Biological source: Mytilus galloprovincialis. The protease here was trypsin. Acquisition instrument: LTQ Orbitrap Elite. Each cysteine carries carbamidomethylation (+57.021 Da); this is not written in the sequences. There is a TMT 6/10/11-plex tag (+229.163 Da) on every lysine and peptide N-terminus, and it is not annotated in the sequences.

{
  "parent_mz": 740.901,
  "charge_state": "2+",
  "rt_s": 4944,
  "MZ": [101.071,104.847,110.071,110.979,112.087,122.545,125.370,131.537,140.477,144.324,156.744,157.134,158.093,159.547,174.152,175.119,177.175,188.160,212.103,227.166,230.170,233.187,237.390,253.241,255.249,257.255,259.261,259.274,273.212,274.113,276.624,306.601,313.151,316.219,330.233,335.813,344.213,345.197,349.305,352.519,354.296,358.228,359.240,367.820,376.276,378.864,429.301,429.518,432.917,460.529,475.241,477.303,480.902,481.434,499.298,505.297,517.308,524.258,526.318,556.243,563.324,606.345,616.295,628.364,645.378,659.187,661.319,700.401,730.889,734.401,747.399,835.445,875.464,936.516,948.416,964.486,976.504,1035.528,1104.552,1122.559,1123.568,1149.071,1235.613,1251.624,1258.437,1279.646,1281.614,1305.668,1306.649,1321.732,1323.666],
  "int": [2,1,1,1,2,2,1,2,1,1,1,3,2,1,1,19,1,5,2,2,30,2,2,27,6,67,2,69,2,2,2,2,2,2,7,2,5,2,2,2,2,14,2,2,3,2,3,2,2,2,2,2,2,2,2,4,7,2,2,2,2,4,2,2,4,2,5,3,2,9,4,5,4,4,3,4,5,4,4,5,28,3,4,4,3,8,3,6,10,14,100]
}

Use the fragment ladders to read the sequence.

Precursor m/z 740.901, charge 2+, neutral mass 1479.787 Da.

Start at 19.018 (water plus a proton) and follow the y series from the C-terminus:
y1 175.119: +156.101 = R
y3 359.240: +184.121 = a gap that fits A + L/I (order open)
y5 517.308: +158.068 = a gap that fits A + S, or G + T (order open)
y7 747.399: +230.091 = a gap that fits E + T, or M + V (order open)
y8 875.464: +128.065 = Q
y9 976.504: +101.040 = T
y10 1123.568: +147.064 = F
From the final y ion to the full peptide (MH+): 357.23 = Q with the terminal +229.16

b series, N-terminal end first, starting from the mass of a proton (1.007):
b1 358.228: +357.221 = Q with the terminal +229.16
b2 505.297: +147.069 = F
b3 606.345: +101.048 = T
b4 734.401: +128.056 = Q
b5 835.445: +101.044 = T
b6 964.486: +129.041 = E
b7 1035.528: +71.042 = A
b8 1122.559: +87.031 = S
Last b ion to whole peptide (MH+, less water): 340.23 = a gap (residues unknown)

So far the sequence reads QFTQTEAS[gap 184.121]R, with masses in place of the unread parts.

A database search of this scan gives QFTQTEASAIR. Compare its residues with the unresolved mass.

The gap of 184.121 is AI, calculated 184.121.
Peptide mass: 1479.788 Da (calculated).

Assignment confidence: 99%
Peaks accounted for:
101.071 Imm-Q
112.087 Imm-R-NH3
158.093 y1-NH3
175.119 y1
230.170 tag ion
330.233 a1
358.228 b1
359.240 y3
477.303 a2
499.298 y5-H2O
505.297 b2
517.308 y5
606.345 b3
734.401 b4
747.399 y7
835.445 b5
875.464 y8
964.486 b6
976.504 y9
1035.528 b7
1104.552 b8-H2O
1122.559 b8
1123.568 y10